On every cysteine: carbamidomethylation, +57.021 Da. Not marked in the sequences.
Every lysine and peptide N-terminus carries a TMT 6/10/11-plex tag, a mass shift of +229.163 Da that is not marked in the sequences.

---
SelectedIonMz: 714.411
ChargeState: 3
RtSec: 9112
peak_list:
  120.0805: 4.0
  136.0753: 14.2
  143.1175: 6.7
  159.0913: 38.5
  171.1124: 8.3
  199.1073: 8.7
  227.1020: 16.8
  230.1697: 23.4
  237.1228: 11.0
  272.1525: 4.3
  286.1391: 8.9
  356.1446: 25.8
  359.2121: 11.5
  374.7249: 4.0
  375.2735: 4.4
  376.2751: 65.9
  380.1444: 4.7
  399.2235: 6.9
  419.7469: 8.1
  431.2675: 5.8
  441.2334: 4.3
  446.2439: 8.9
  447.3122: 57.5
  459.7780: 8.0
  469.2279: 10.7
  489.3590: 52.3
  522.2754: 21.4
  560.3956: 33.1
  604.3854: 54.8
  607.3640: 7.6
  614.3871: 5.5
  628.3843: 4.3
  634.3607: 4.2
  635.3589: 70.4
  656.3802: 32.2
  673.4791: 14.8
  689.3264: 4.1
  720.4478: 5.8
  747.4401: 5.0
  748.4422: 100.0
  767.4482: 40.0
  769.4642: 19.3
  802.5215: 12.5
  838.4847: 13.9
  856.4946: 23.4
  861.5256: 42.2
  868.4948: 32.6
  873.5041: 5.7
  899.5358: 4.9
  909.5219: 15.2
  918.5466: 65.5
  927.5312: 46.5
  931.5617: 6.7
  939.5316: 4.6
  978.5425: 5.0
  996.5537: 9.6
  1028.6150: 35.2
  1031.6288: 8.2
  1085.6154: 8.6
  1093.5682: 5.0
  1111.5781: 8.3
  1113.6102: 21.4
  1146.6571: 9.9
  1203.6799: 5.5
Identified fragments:
immonium W	159.0913
intact tag	230.1697
internal PEE	356.1446
b1	359.2121
y1	376.2751
b2	446.2439
y2	447.3122
internal PEEL	469.2279
y3	560.3956
a4	628.3843
y9-H2O²⁺	634.3607
b4	656.3802
y4	673.4791
b5	769.4642
y5	802.5215
b6-H2O	838.4847
b6	856.4946
a7	899.5358
b7-H2O	909.5219
b7	927.5312
y6	931.5617
y7	1028.6150
a8	1085.6154
b8	1113.6102
Best match: ESPLISAWPEELIAK (99%)
Mods: only the fixed ones; Formula: C94[13C]8H163N19[15N]2O28; Theoretical neutral mass: 2140.2186 Da; Explained intensity: 44%; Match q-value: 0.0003; Taxon: Felis catus

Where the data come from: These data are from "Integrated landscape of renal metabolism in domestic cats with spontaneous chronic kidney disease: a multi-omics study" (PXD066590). The sample is from Felis catus. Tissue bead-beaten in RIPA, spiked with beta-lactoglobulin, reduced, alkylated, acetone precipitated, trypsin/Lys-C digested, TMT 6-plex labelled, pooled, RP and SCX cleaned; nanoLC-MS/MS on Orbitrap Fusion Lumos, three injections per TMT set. Recorded for this sample: material: kidney cortex. The protease here was trypsin. Data acquired on Orbitrap Fusion Lumos.